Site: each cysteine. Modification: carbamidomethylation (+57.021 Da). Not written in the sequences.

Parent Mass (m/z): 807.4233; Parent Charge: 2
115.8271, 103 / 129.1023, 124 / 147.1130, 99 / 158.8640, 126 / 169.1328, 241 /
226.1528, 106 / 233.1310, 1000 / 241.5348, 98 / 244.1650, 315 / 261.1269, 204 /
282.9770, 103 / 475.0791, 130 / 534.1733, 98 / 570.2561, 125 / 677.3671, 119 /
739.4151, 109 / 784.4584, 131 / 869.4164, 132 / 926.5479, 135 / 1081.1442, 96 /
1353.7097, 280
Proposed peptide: M(ox)LPSNEAAWILQPK
ID confidence: probable, 90%
Next best: -
Formula: C73H116N18O21S | Precursor error: +2.3 ppm | Matched intensity: 68% | Cleavages seen: 5 of 13 | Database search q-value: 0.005 | Species: Aspergillus brasiliensis | Neutral mass: 1612.832 Da | Order not fixed by the main ion series: M1-L2, P3-E6, W9-Q12
Marked peaks:
  233.1310 a(2)
  244.1650 y(2)
  1353.7097 y(12)
  261.1269 b(2)
  926.5479 y(8)
  784.4584 y(6)
  570.2561 int(PSNEAA)
  129.1023 y(1)-18
  677.3671 y(12)^2
  226.1528 y(2)-18
  147.1130 y(1)

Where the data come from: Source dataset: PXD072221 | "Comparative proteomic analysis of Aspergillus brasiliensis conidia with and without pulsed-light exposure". The sample comes from Aspergillus brasiliensis CBS 101740. Sample conditions: strain: CBS 101740; material: conidia; treatment: pulsed light; dose: 1.24 J/cm2. Enzyme used for proteolysis: trypsin. The instrument was Q Exactive HF.